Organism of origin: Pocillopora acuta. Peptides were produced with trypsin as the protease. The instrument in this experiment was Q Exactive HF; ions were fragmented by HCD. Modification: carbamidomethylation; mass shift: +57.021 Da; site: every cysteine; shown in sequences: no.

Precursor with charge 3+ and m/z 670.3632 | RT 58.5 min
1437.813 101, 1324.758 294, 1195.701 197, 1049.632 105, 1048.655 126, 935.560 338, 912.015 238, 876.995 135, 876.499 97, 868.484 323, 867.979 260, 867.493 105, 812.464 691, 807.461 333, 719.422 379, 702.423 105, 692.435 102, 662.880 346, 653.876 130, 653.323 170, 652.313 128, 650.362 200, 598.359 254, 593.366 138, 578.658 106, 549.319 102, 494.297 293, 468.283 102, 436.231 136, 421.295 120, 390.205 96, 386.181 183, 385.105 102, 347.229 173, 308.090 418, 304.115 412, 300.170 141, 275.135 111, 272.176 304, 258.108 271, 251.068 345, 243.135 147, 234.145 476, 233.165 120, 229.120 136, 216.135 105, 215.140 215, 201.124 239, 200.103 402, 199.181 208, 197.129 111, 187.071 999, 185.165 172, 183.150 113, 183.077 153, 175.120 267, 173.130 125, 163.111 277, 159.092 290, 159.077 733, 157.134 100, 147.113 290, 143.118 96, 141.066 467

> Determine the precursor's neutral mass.
By the relation M = (m/z − 1.00728) × 3, M is 2008.068 Da.

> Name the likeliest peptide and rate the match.
GEAQWIEFLKDVVFLSK
Chance of being right: 0.99
Runners-up: -

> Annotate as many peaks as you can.
147.113: y1; 234.145: y2; 347.229: y3; 494.297: y4; 593.366: y5; 692.435: y6; 807.461: y7; 935.560: y8; 468.283: y8^2; 1195.701: y10; 598.359: y10^2; 1324.758: y11; 662.880: y11^2; 719.422: y12^2; 812.464: y13^2; 876.499: y14^2; 912.015: y15^2; 187.071: b2; 258.108: b3; 216.135: y2-18; 653.876: y11-18^2; 867.493: y14-18^2; 867.979: y14-17^2; 159.077: a2; 173.130: internal-LS-28; 200.103: internal-AQ; 201.124: internal-LS; 215.140: internal-IE-28; 243.135: internal-IE; 272.176: internal-WI-28; 300.170: internal-WI; 386.181: internal-AQW; 390.205: internal-IEF; 159.092: Imm-W; 868.484: y14-17^2 13C; 876.995: y14^2 13C

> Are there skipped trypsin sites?
The count is 1, after K10.

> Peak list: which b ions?
b2 and b3.

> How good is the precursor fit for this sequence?
Taking 670.3629 as the calculated m/z, the error equals +0.4 ppm.

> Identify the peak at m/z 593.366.
m/z 593.366 is due to y5, that is, the last 5 residues (VFLSK), charge 1+.